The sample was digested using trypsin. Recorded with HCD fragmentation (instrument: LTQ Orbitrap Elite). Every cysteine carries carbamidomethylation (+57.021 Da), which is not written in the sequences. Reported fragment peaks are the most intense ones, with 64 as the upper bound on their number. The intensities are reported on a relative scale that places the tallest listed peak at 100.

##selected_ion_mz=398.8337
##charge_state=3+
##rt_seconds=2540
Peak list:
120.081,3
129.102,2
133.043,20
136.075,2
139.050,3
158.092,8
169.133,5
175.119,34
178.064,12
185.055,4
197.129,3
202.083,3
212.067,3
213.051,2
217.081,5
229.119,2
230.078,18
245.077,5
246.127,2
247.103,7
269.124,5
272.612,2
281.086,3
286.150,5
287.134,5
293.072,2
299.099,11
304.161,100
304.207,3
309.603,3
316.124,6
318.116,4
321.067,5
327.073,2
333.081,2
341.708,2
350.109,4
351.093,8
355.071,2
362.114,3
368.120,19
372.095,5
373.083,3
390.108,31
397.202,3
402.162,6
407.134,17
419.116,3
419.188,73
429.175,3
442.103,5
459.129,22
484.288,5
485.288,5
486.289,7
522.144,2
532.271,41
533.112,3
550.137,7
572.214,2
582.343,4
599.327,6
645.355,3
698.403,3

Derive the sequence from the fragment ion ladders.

Since the precursor at m/z 398.8337 has charge 3+, its neutral mass is 1193.479 Da.

The y-ion series, read from the C-terminus, with a start of 19.018 (water plus a proton):
y1 175.119: +156.101 = R
y2 304.161: +129.042 = E
y3 419.188: +115.027 = D
y4 532.271: +113.083 = L/I
y5 645.355: +113.084 = L/I
What remains between the final y ion and the whole peptide (MH+)? 549.13 = a stretch that the mass alone does not identify

b ions: N-terminus first, starting mass one proton (1.007):
b2 230.078: +229.071 = a gap consistent with D + N
b3 390.108: +160.030 = C(+57.02)
b4 550.137: +160.029 = C(+57.02)

Partial sequence: [229.071]CCLLDER. I and L are not distinguished.

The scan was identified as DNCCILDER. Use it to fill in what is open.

Gap 229.071 -> DN (229.070)
Calculated mass 1193.481 Da; observed 1193.479 Da.

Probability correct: 99%
What each peak is:
imm C(cam) 133.043
y1-NH3 158.092
y1 175.119
a2 202.083
b2-H2O 212.067
b2-NH3 213.051
int DE-CO 217.081
int LD 229.119
b2 230.078
int DE 245.077
y2-H2O 286.150
y2-NH3 287.134
int CC-CO 293.072
y2 304.161
int CC 321.067
a3 362.114
b3-H2O 372.095
b3-NH3 373.083
b3 390.108
y3-NH3 402.162
y3 419.188
a4 522.144
y4 532.271
b4-NH3 533.112
b4 550.137
y5 645.355